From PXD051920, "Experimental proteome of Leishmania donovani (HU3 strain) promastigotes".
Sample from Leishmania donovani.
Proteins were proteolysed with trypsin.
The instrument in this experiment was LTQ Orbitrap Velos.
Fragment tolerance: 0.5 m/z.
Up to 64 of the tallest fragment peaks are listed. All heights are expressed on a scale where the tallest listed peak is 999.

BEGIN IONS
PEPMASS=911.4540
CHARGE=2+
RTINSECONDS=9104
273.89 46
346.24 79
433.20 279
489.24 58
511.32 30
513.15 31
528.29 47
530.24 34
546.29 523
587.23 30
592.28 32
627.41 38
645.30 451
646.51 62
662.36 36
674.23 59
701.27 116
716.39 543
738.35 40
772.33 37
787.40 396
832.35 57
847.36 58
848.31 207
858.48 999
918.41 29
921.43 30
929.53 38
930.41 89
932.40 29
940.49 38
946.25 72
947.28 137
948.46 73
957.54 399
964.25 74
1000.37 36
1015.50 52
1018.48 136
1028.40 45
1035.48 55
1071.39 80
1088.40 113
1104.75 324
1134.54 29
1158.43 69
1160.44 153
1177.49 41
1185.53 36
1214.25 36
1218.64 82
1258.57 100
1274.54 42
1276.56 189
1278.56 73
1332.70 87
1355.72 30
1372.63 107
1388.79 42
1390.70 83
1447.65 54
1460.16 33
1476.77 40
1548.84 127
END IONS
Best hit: C(+57.02)ITDNNFVAAAVLSGNR [confident]
Formula: C76H124N24O26S; Calculated mass: 1820.8839 Da; Error: +5.2 ppm; Share of listed intensity explained: 79%; Bond coverage: 13 of 16; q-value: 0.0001
Ion assignments: y3 = 346.24; y4 = 433.20; y5-H2O = 528.29; y5 = 546.29; b5-NH3 = 587.23; y6-H2O = 627.41; y6 = 645.30; b6-NH3 = 701.27; y7 = 716.39; y8 = 787.40; b7-H2O = 847.36; b7-NH3 = 848.31; y9 = 858.48; y10-NH3 = 940.49; b8-NH3 = 947.28; b8-NH3 13C = 948.46; y10 = 957.54; b9-NH3 = 1018.48; b9 = 1035.48; b10-H2O = 1088.40; y11 = 1104.75; b11-NH3 = 1160.44; b11 = 1177.49; y12 = 1218.64; b12-H2O = 1258.57; b12 = 1276.56; y13 = 1332.70; b13-NH3 = 1372.63; y14 = 1447.65; b14 = 1476.77; y15 = 1548.84